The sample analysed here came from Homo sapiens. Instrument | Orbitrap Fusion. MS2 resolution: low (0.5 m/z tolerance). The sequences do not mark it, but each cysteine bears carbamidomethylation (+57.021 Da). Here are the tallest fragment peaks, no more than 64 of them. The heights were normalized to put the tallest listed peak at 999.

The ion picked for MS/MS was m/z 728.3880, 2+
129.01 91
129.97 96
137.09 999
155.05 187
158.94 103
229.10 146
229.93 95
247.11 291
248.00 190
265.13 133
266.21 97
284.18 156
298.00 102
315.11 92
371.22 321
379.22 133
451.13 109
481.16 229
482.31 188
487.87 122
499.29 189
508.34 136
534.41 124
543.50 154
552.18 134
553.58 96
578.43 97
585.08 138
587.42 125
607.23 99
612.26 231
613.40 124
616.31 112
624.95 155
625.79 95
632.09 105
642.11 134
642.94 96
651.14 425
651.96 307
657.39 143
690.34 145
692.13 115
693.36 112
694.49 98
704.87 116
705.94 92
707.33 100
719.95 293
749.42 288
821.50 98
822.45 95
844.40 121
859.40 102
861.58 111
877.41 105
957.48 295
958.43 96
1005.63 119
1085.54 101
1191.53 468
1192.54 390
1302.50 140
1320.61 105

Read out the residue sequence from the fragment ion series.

Precursor m/z 728.3880 at 2+ works out to 1454.761 Da neutral mass.

The y ladder begins at 19.018 (water plus a proton) and is read from the C-terminus:
y ion 155.05: +136.03 = a gap, left open
y ion 284.18: +129.13 = E
y ion 371.22: +87.04 = S
y ion 499.29: +128.07 = K/Q
y ion 612.26: +112.97 = L/I
y ion 749.42: +137.16 = H
y ion 877.41: +127.99 = K/Q
y ion 1005.63: +128.22 = K/Q
y ion 1191.53: +185.90 = W
Interval from the last y ion to the full peptide (MH+): 264.24 = a gap consistent with T + Y

The b-ion series, read from the N-terminus, with a start of 1.007 (one proton):
b2 265.13: +264.12 = a gap consistent with T + Y
b3 451.13: +186.00 = W
b5 707.33: +256.20 = a mass that would fit K/Q + K/Q
b6 844.40: +137.07 = H
b7 957.48: +113.08 = L/I
b8 1085.54: +128.06 = K/Q
Last b -> MH+ - H2O (whole peptide): 352.22 = a gap, left open

What the steps support is (264.12 Da)W(K/Q)(K/Q)HL(K/Q)SE(136.03 Da); they leave the rest open. Mass does not tell L from I, so L stands for either.

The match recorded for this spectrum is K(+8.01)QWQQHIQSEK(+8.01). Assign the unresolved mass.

264.12: K(+8.01)Q, 264.168 by calculation
136.03: K(+8.01), 136.109 by calculation
Whole peptide: calculated 1454.760 Da, measured 1454.761.

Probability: 0.99
Interpreted peaks:
mz,ion
137.09,y1-H2O
155.05,y1
158.94,imm W
247.11,b2-H2O
265.13,b2
284.18,y2
371.22,y3
451.13,b3
499.29,y4
612.26,y5
613.40,y5 13C
651.14,b10^2 or y10-H2O^2
690.34,b5-NH3
707.33,b5
749.42,y6
844.40,b6
859.40,y7-H2O
877.41,y7
957.48,b7
958.43,b7 13C
1005.63,y8
1085.54,b8
1191.53,y9
1192.54,y9 13C